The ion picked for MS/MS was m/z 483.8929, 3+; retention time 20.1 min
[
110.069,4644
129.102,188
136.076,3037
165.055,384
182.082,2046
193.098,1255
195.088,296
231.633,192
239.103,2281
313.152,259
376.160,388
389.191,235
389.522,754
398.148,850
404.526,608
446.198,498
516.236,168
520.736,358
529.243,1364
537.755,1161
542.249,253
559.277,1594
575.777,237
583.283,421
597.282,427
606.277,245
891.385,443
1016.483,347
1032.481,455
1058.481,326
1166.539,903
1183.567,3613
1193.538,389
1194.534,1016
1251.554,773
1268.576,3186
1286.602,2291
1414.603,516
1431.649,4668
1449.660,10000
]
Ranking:
* RMRDGRGMGGHGY, 90%
Modified residues: none
Chemical formula: C57H92N24O17S2
Monoisotopic mass: 1448.6514 Da
Cleavages seen: 4 of 12
Protein: Heterogeneous nuclear ribonucleoprotein H3 (HNRNPH3, P31942)
Protein positions: 169-181
Organism: Homo sapiens
Identified fragments: 110.069 (immonium H) | 136.076 (immonium Y) | 182.082 (y1) | 195.088 (int GH) | 239.103 (y2) | 376.160 (y3) | 446.198 (y9++) | 529.243 (b10-NH3++) | 537.755 (b10++) | 542.249 (b4-NH3) | 559.277 (b4) | 597.282 (b11-H2O++) | 606.277 (b11++) | 891.385 (y9) | 1193.538 (b11-H2O) | 1194.534 (b11-NH3) | 1251.554 (b12-NH3) | 1268.576 (b12) | 1449.660 (parent)

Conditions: The material is from Homo sapiens. Recorded for this sample: extract: MHC class I immunoprecipitated peptides. No digest: the peptides were measured without adding a protease. The instrument in this experiment was orbitrap.